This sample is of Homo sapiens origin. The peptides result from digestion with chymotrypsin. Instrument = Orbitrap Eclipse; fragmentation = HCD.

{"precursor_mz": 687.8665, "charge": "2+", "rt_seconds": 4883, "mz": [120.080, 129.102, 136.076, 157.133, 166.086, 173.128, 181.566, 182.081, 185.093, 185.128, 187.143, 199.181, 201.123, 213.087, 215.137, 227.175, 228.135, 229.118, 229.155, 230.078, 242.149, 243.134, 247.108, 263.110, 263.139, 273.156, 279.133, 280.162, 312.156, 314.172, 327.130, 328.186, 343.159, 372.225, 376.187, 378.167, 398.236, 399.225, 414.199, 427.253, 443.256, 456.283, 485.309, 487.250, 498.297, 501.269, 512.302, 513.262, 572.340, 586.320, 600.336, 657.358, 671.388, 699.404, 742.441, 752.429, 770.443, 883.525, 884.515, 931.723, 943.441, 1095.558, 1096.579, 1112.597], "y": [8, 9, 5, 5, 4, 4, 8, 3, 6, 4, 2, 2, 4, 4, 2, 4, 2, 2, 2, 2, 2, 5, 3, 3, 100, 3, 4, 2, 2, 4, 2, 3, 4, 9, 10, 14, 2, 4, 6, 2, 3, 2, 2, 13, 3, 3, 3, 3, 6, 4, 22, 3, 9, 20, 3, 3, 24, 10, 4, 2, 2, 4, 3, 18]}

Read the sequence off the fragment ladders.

With a charge of 2+, the precursor at m/z 687.8665 amounts to 1373.718 Da as a neutral molecule.

Here is the y series, read from the C-terminus and starting from water plus a proton (19.018):
y1 166.086: +147.068 = F
y2 263.139: +97.053 = P
y3 378.167: +115.028 = D
MH+ exceeds the last y ion by 996.56, corresponding to a gap that this step does not resolve

The b ions, taken from the N-terminus, build up from a proton (1.007):
b 273.156: +272.149 = a gap that this step does not resolve
b 372.225: +99.069 = V
b 487.250: +115.025 = D
b 600.336: +113.086 = L/I
b 699.404: +99.068 = V
b 770.443: +71.039 = A
b 883.525: +113.082 = L/I
b 1112.597: +229.072 = possibly D + N (order not shown)
The gap from the last b ion to the whole peptide (MH+, less water) is 244.12, which corresponds to possibly F + P, or L/I + M (order not shown)

b 883.525 plus y 378.167 differs from the neutral mass plus two protons by 114.04 = N

That gives [272.149 Da]VDLVALNDPF; these steps do not settle the rest. I and L are not distinguished.

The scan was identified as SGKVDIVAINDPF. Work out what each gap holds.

SGK weighs 272.148, for the gap of 272.149.
Its calculated mass is 1373.719 Da, and the precursor gives 1373.718.

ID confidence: very strong
Identified fragments:
* 166.09 = y1
* 263.14 = y2
* 378.17 = y3
* 273.16 = b3
* 372.23 = b4
* 487.25 = b5
* 600.34 = b6
* 699.40 = b7
* 770.44 = b8
* 883.53 = b9
* 1112.60 = b11
* 752.43 = b8-18
* 572.34 = a6
* 157.13 = int(AI-28)
* 185.09 = int(DP-28)
* 185.13 = int(AI)
* 201.12 = int(DI-28)
* 213.09 = int(DP)
* 228.14 = int(IN)
* 229.12 = int(DI)
* 230.08 = int(ND)
* 327.13 = int(NDP)
* 328.19 = int(VDI)
* 343.16 = int(IND)
* 399.23 = int(DIVA)
* 414.20 = int(AIND)
* 427.25 = int(VDIV)
* 456.28 = int(KVDI)
* 120.08 = F immonium